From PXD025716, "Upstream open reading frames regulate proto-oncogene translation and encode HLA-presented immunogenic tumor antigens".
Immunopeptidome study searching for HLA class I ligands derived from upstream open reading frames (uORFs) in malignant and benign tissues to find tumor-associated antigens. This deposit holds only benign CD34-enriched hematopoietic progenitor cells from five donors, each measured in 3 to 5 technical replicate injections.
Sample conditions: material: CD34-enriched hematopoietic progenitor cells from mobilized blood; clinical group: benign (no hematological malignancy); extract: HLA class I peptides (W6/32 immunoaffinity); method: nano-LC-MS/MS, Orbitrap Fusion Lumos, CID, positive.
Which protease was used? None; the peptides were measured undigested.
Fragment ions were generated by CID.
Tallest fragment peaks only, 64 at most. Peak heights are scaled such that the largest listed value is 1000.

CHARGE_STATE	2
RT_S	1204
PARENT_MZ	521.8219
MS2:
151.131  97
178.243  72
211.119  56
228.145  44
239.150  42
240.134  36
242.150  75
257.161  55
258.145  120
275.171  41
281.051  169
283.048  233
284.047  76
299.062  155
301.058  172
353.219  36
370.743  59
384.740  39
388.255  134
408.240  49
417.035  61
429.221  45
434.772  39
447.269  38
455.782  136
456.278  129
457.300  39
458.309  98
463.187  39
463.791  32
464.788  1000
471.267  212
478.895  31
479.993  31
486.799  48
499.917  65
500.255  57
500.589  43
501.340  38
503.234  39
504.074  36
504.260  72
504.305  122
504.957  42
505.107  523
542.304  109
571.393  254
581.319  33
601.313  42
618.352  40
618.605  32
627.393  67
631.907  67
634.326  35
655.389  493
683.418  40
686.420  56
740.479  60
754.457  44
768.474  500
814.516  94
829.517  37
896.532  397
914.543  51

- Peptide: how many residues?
  Number of residues: 9.

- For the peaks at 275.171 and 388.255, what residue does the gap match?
  The separation is 113.084, consistent with leucine or isoleucine (L/I) at residue mass 113.084.

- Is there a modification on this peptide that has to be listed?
  Nope.

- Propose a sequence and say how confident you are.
  GRSQLILQK
Estimated confidence: 95%
Runners-up: KQREILKQ, probability 5%
Different peptides fit this precursor.

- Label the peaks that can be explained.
  b7 768.474 | b6 655.389 | b8 896.532 | y3 388.255 | y2-NH3 258.145 | b5 542.304 | a6 627.393 | a7 740.479 | y2-H2O 257.161 | b4 429.221 | y2 275.171 | b7 2+ 384.740 | y4 501.340 | y7 829.517
Likely interfering peptide: ARKDIVARL, 2+, precursor 521.33. Ions: b2 228.145 | y4 458.309 | b4 471.267 | y5 571.393 | b6 683.418 | y6 686.420 | b7 754.457 | y7 814.516